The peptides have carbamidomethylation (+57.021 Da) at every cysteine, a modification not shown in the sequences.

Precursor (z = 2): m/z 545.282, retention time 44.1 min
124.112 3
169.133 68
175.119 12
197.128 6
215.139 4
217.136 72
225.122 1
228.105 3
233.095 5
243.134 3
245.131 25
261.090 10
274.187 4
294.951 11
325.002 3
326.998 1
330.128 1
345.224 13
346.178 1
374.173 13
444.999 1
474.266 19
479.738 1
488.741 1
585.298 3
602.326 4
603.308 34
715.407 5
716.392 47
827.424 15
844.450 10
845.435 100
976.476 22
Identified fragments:
- y(1), 175.119
- int. EL-CO, 215.139
- a(2), 217.136
- int. EL-H2O, 225.122
- int. ME-CO, 233.095
- int. EL, 243.134
- b(2), 245.131
- int. ME, 261.090
- y(2), 274.187
- int. Q[Deamidated]EA, 330.128
- y(3), 345.224
- a(3), 346.178
- b(3), 374.173
- y(4), 474.266
- y(8)-H2O 2+, 479.738
- y(8) 2+, 488.741
- y(5)-H2O, 585.298
- y(5), 603.308
- y(6), 716.392
- y(7)-H2O, 827.424
- y(7), 845.435
- y(8), 976.476
Best hit: LMELQ[Deamidated]EAVR - confident
Mods: deamidation on Q5 | Molecular formula: C46H80N12O16S | Bond coverage: 8 of 8 | Residues whose order the peaks leave open: none

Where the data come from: Sampled organism(s): Homo sapiens. The protein sample was treated with trypsin for digestion. Frag. method: HCD.